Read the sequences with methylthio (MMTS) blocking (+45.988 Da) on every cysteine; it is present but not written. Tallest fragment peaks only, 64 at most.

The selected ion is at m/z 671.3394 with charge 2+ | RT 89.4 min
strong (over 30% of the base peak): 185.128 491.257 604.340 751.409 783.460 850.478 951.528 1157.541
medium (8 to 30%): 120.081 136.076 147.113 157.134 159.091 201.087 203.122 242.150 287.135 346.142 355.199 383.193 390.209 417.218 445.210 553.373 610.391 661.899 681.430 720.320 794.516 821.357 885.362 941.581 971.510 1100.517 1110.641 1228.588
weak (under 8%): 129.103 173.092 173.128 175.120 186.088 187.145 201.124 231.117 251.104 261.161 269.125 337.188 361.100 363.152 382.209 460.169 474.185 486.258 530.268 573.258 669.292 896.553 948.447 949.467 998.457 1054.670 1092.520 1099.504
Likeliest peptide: LAGCTVFITGASR
Probability: 99%
Formula: C57H96N16O17S2; Precursor mass error: +4.6 ppm; Intensity explained: 50%; From protein: Hydroxysteroid dehydrogenase-like protein 2 (Hsdl2, Q4V8F9); Position in protein: 8-20; Organism: Rattus norvegicus; Order taken from the database: G10-S12
Assignments: 120.08 imm(F), 157.13 a2, 173.13 int(TV-CO), 175.12 y1, 185.13 b2, 201.12 int(TV), 242.15 b3, 261.16 int(FI), 390.21 y4, 474.19 b5-H2O, 491.26 y5, 573.26 b6-H2O, 604.34 y6, 720.32 b7-H2O, 751.41 y7, 850.48 y8, 951.53 y9, 1100.52 y10, 1157.54 y11, 1228.59 y12
Probably mixed in: QGTIFLAGPPLVK/2 at m/z 670.90, with 147.11 y1, 186.09 b2, 287.14 b3, 553.37 y5, 610.39 y6, 681.43 y7, 794.52 y8, 941.58 y9, 1054.67 y10

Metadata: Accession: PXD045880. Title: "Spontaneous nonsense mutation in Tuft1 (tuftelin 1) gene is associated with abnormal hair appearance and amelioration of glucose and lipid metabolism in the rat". The sample is from Rattus norvegicus. Liver powder solubilised in 1% SDS, reduced with TCEP, alkylated with MMTS, SP4 cleanup, Lys-C/trypsin digestion, C18 desalting; 50 cm C18 nanoLC, 120 min gradient, Orbitrap Exploris 480 DDA with FAIMS (-40/-60 V). Recorded for this sample: strain: BXH6 recombinant inbred; material: liver; genotype: wild type. Enzymatic digestion was performed using trypsin. Note that the data were acquired on Orbitrap Exploris 480 with HCD fragmentation.